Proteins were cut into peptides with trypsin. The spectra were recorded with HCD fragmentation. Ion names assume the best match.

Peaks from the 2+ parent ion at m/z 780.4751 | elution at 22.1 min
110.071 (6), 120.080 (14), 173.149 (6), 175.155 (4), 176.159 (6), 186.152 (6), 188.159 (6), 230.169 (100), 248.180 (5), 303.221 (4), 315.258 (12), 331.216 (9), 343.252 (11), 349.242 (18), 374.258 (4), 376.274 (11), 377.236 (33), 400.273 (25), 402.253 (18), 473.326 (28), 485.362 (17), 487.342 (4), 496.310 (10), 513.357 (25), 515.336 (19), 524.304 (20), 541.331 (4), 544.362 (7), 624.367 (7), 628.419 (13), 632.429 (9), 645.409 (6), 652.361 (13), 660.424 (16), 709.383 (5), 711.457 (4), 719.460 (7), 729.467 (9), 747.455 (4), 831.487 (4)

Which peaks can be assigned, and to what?
230.17 whole tag, 303.22 a1, 331.22 b1, 374.26 a2, 376.27 y1, 402.25 b2, 473.33 y2, 487.34 a3, 515.34 b3, 544.36 y3, 628.42 b4, 645.41 y4, 711.46 b5-H2O, 729.47 b5, 831.49 y5

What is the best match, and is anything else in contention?
1. [+229.1629]-TALLTWTAPK[+229.1629] [99%]

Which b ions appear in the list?
b1, b2, b3, b4 and b5.

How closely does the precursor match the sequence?
-8.5 ppm, based on a calculated m/z of 780.4817.